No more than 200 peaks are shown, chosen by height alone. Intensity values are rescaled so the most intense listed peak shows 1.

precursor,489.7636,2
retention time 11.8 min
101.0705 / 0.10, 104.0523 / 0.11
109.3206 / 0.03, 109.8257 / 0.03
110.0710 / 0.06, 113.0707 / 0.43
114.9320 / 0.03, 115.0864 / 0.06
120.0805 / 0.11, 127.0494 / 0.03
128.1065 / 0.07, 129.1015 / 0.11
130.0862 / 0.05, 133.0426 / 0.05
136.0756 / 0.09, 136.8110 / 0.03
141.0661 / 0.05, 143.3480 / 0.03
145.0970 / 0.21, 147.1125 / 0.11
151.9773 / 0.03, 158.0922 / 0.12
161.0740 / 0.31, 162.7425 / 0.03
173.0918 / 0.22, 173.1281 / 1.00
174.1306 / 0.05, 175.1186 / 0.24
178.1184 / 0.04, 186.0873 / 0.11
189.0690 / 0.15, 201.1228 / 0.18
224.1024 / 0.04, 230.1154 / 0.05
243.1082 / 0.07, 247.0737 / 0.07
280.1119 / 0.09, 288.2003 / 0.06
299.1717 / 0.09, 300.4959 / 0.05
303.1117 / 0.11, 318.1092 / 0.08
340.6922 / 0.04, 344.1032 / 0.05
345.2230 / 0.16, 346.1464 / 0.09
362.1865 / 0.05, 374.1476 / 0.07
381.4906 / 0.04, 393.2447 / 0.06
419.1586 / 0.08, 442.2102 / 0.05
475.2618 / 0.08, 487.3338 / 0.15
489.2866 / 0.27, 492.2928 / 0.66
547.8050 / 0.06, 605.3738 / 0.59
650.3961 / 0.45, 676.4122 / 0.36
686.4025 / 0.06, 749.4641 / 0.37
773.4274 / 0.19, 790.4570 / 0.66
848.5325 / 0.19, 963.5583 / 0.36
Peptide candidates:
1) GMNALFGLR [0.99]
Modified residues: none
Molecular formula: C43H71N13O11S
Monoisotopic mass: 977.5117 Da
Precursor mass error: +1.0 ppm
Intensity explained: 41%
Bond coverage: 7 of 8
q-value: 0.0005
Neutral mass: 977.513 Da
Order not fixed by the main ion series: G1-M2
Peak annotations:
790.4570 → y7+
492.2928 → y4+
605.3738 → y5+
676.4122 → y6+
161.0740 → a2+
175.1186 → y1+
773.4274 → y7-NH3+
345.2230 → y3+
189.0690 → b2+
158.0922 → y1-NH3+
186.0873 → int. NA
303.1117 → b3+
104.0523 → Imm-M
120.0805 → Imm-F
299.1717 → int. NAL
475.2618 → y4-NH3+
374.1476 → b4+
288.2003 → y2+

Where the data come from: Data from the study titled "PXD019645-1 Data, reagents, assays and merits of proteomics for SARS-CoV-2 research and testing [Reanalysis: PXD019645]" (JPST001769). Proteolysis was carried out with trypsin. The instrument was Orbitrap Fusion Lumos.